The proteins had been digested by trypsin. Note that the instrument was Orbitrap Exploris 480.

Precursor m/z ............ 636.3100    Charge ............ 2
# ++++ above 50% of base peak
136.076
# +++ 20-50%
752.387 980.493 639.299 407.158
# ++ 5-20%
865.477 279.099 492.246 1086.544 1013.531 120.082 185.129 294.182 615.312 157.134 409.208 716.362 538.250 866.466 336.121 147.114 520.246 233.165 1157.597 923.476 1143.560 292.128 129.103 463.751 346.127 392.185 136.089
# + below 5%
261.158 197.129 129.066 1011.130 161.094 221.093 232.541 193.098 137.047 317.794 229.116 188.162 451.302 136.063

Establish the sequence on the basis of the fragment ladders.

Precursor m/z 636.3100 at 2+ works out to 1270.605 Da neutral mass.

y series, C-terminal residue first, counted from water plus a proton (19.018):
y1 147.114: +128.096 = K
y2 294.182: +147.068 = F
y3 409.208: +115.026 = D
y4 538.250: +129.042 = E
y5 639.299: +101.049 = T
y6 752.387: +113.088 = L/I
y7 865.477: +113.090 = L/I
y8 980.493: +115.016 = D
y9 1143.560: +163.067 = Y
The whole peptide (MH+) lies 128.05 above the last y ion, matching possibly Q, or A + G (order not shown)

b-ion ladder, read starting at the N-terminus, from a single proton (1.007):
b ion 129.066: +128.059 = possibly Q, or A + G (order not shown)
b ion 292.128: +163.062 = Y
b ion 407.158: +115.030 = D
b ion 520.246: +113.088 = L/I

These singly charged ions give only part of the sequence: <128.059>YDLLTEDFK. Mass does not tell L from I, so L stands for either.

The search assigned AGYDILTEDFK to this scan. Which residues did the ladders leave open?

AG accounts for the 128.059 gap (calc. 128.059).
Peptide mass: 1270.608 Da (calculated).

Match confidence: 99%
Labelled peaks: 120.082 (Imm-F), 129.066 (b2), 129.103 (y1-H2O), 136.076 (Imm-Y), 147.114 (y1), 193.098 (int(GY-CO)), 221.093 (int(GY)), 279.099 (int(YD)), 292.128 (b3), 294.182 (y2), 336.121 (int(GYD)), 346.127 (int(TED)), 392.185 (y3-NH3), 407.158 (b4), 409.208 (y3), 492.246 (a5), 520.246 (b5), 538.250 (y4), 615.312 (b6-H2O), 639.299 (y5), 716.362 (b7-H2O), 752.387 (y6), 865.477 (y7), 980.493 (y8), 1143.560 (y9)